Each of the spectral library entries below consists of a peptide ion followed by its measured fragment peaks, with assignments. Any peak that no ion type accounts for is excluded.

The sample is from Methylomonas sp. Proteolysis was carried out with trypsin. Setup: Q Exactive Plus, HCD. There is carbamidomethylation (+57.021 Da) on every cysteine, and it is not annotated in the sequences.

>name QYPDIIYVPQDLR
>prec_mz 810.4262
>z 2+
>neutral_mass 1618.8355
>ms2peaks
101.07=7.5 "a1";
136.08=21.5 "imm. Y";
158.09=4.4 "y1-NH3";
175.12=18.8 "y1";
185.09=9.2 "PD-CO internal";
213.09=97.9 "PD internal";
226.12=6.7 "PQ internal";
264.13=79.7 "a2";
274.12=32.4 "b2-H2O";
277.15=5.3 "IY internal";
288.20=95.8 "y2";
292.13=16.7 "b2";
326.17=62.7 "PDI internal";
341.15=6.2 "PQD internal";
376.15=4.0 "YPD internal";
403.23=3.7 "y3";
439.26=14.6 "PDII internal";
454.23=4.9 "PQDL internal";
486.20=9.8 "b4-H2O";
487.18=20.6 "b4-NH3";
489.23=5.5 "YPDI internal";
599.28=5.1 "b5-H2O";
600.27=14.0 "b5-NH3";
602.32=12.4 "PDIIY internal";
611.31=18.0 "y5-NH3";
617.29=3.1 "b5";
628.34=87.9 "y5";
712.36=3.2 "b6-H2O";
713.36=5.0 "b6-NH3";
727.41=36.4 "y6";
890.47=100.0 "y7";
1003.56=61.5 "y8";
1116.64=27.3 "y9";
1231.67=13.6 "y10";
1328.72=93.6 "y11"
ID confidence: 99%

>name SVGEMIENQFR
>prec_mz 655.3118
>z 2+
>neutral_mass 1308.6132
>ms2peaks
101.07=5.3 "imm. Q";
102.06=3.4 "imm. E";
104.05=9.3 "imm. M";
120.08=10.4 "imm. F";
129.10=8.3 "VG-CO internal";
157.10=2.7 "VG internal";
158.09=4.1 "y1-NH3";
159.08=5.5 "GE-CO internal";
159.11=100.0 "a2";
175.12=18.6 "y1";
187.07=16.1 "GE internal";
187.11=27.2 "b2";
226.12=2.5 "b3-H2O";
243.11=2.8 "NQ internal";
244.13=13.1 "b3";
261.09=2.6 "EM internal";
286.14=3.4 "VGE internal";
305.16=2.4 "y2-NH3";
318.11=9.8 "GEM internal";
322.19=6.8 "y2";
345.18=3.2 "a4";
355.16=4.0 "b4-H2O";
373.17=5.2 "b4";
450.25=4.7 "y3";
547.26=4.2 "y4-NH3";
564.29=21.5 "y4";
675.32=3.3 "y5-H2O";
676.31=4.1 "y5-NH3";
693.33=39.6 "y5";
806.42=36.5 "y6";
937.46=34.3 "y7";
1066.50=6.4 "y8";
1106.50=3.2 "y9-NH3";
1123.52=51.6 "y9"
ID confidence: 99%

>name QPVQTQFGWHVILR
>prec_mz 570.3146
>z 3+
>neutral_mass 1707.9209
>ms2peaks
101.07=46.8 "a1";
110.07=100.0 "imm. H";
120.08=71.2 "imm. F";
158.09=9.7 "y1-NH3";
159.09=61.3 "imm. W";
169.13=11.6 "PV-CO internal";
175.12=79.0 "y1";
197.13=9.3 "PV internal";
208.11=34.2 "b2-H2O";
209.09=43.5 "b2-NH3";
209.14=11.0 "HV-CO internal";
212.10=17.9 "QT-H2O internal";
228.13=20.7 "VQ internal";
230.11=27.3 "QT internal";
237.14=17.3 "HV internal";
271.18=15.4 "y2-NH3";
288.20=20.4 "y2";
319.21=45.6 "y5++";
325.19=12.7 "b3";
401.29=56.7 "y3";
435.23=9.3 "b4-H2O";
440.76=15.7 "y7++";
500.36=80.6 "y4";
514.30=14.2 "y8++";
536.29=9.2 "b5-H2O";
564.31=11.7 "parent-H2O+++";
637.41=77.1 "y5";
664.34=23.5 "b6-H2O";
684.36=16.5 "y11-NH3++";
823.49=19.1 "y6";
868.43=35.9 "b8-H2O";
880.52=60.2 "y7";
1027.58=42.1 "y8";
1054.51=16.6 "b9-H2O"
ID confidence: 99%